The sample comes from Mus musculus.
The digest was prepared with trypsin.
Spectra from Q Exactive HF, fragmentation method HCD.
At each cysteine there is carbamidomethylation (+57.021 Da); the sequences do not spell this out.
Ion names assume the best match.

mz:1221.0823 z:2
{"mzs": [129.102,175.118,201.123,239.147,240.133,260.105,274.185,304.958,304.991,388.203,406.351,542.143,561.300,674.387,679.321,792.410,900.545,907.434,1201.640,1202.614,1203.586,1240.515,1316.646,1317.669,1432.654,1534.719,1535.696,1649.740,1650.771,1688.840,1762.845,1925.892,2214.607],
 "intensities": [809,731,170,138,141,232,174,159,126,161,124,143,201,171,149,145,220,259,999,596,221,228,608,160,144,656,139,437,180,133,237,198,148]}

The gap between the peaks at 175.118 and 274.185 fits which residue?
Gap 99.067: valine (V), residue mass 99.068.

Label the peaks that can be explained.
175.118 [y1], 274.185 [y2], 561.300 [y5], 674.387 [y6], 900.545 [y8], 1201.640 [y11], 1316.646 [y12], 1534.719 [y14], 1649.740 [y15], 1762.845 [y16], 1925.892 [y17], 388.203 [b3], 679.321 [b5], 792.410 [b6], 907.434 [b7], 1240.515 [b10], 239.147 [b2-H2O], 240.133 [b2-NH3], 260.105 [int. QM]

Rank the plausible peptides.
KQMQYLDSMN(deam)GEDLLLTGEVR
Estimated confidence: 99%

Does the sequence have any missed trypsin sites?
The chain stayed uncut after K1, which makes 1.

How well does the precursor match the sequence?
From the calculated m/z, 1221.0880, an error of -4.7 ppm follows.

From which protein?
Ubiquinol-cytochrome c reductase complex assembly factor 1 (Uqcc1, Q9CWU6), residues 250 to 270.

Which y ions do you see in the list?
y1, y2, y5, y6, y8, y11, y12, y14, y15, y16 and y17.